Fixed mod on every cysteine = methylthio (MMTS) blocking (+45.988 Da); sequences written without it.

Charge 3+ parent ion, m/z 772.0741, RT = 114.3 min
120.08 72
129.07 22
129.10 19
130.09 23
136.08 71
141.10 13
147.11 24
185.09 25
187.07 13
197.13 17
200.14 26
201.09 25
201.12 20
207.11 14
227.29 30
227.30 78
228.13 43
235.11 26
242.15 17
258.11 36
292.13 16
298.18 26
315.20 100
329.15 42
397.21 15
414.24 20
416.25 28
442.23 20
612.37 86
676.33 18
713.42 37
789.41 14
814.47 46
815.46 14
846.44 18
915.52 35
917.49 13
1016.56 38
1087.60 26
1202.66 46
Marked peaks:
| m/z | ion |
|---|---|
| 147.11 | y1 +K |
| 315.20 | y3 +PA |
| 416.25 | y4 +T |
| 612.37 | y6 +PV |
| 713.42 | y7 +T |
| 814.47 | y8 +T |
| 915.52 | y9 +T |
| 1016.56 | y10 +T |
| 1087.60 | y11 +A |
| 129.07 | b2 +AG |
| 258.11 | b3 +E |
| 329.15 | b4 +A |
| 442.23 | b5 +L |
| 676.33 | b7 +YA |
| 789.41 | b8 +L |
| 846.44 | b9 +G |
| 129.10 | y1-18 |
| 130.09 | y1-17 |
| 200.14 | y2-18 |
| 201.12 | y2-17 |
| 298.18 | y3-17 |
| 414.24 | a5 |
| 187.07 | int. GE |
| 197.13 | int. PV |
| 201.09 | int. EA |
| 207.11 | int. YA-28 |
| 235.11 | int. YA |
| 242.15 | int. ALG |
| 292.13 | int. GAY |
| 120.08 | Imm-F |
| 136.08 | Imm-Y |
Possible sequences:
1. AGEALYALGAYFATTTTPVTPAK, probability 0.99
Modifications: none
Molecular formula: C107H164N24O33
Calculated monoisotopic mass: 2313.1893 Da
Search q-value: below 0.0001

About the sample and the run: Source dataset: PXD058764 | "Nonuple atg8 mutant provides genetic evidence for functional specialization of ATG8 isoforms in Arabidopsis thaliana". The sample material stems from Arabidopsis thaliana. Sample conditions: strain: Col-0; material: seedlings, 7-day-old; extract: streptavidin pull-down of biotinylated proteins, on-bead trypsin digest. Protease for the digest: trypsin. Recorded with HCD fragmentation (instrument: Orbitrap Exploris 480).